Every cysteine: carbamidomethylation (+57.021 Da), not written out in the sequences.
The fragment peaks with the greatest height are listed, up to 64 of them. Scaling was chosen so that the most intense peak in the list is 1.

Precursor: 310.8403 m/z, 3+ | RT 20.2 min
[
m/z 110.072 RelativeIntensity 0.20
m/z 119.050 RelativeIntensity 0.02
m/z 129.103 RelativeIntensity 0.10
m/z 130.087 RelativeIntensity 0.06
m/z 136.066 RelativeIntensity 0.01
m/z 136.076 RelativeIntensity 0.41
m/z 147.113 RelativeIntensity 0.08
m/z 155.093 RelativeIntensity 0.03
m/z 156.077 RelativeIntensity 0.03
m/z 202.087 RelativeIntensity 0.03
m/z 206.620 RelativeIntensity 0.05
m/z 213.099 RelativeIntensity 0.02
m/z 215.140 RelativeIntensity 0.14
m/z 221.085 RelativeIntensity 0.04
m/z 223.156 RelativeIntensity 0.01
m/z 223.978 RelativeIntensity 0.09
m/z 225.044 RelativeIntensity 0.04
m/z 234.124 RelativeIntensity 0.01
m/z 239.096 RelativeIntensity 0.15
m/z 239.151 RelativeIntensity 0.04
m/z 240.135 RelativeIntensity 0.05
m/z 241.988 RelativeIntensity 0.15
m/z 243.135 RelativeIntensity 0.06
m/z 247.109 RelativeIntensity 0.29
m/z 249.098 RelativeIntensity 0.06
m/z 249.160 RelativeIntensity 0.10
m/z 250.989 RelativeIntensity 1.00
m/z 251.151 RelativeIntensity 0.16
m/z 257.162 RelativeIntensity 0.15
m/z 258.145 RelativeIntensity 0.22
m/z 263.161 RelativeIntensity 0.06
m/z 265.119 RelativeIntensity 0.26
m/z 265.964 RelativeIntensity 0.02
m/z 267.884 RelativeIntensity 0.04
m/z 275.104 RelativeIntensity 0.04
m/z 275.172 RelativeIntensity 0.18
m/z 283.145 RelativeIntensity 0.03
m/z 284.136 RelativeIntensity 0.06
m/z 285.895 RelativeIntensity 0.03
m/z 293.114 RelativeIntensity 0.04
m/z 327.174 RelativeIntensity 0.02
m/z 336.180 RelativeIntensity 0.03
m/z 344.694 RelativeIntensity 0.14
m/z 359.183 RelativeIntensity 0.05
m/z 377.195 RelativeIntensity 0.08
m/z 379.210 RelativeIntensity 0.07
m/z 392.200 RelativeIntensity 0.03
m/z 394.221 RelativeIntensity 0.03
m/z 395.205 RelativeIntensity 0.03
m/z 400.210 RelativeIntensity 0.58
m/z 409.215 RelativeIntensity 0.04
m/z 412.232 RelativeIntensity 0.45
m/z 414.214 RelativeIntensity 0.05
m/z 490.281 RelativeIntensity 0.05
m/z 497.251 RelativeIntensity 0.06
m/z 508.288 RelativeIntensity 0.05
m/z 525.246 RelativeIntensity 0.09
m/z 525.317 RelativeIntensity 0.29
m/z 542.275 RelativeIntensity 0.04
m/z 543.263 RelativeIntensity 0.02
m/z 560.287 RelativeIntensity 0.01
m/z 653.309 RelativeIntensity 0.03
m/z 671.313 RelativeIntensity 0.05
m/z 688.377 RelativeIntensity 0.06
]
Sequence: LEYLHQK
Assignment confidence: 0.99
Matched intensity: 59%; Bonds covered: 6 of 6; Taxon: Homo sapiens
Fragment annotation:
147.113: y1
275.172: y2
412.232: y3
206.620: y3(2+)
525.317: y4
263.161: y4(2+)
688.377: y5
344.694: y5(2+)
409.215: y6(2+)
243.135: b2
129.103: y1-H2O
130.087: y1-NH3
257.162: y2-H2O
258.145: y2-NH3
394.221: y3-H2O
395.205: y3-NH3
508.288: y4-NH3
336.180: y5-NH3(2+)
400.210: y6-H2O(2+)
215.140: a2
223.156: LH-CO internal
251.151: LH internal
265.119: EY-CO internal
275.104: EY-H2O internal
293.114: EY internal
379.210: LHQ internal
414.214: YLH internal
542.275: YLHQ internal
110.072: imm H
136.076: imm Y

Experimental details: The origin of the sample is Homo sapiens. Cleavage enzyme: trypsin. The fragments were produced by HCD.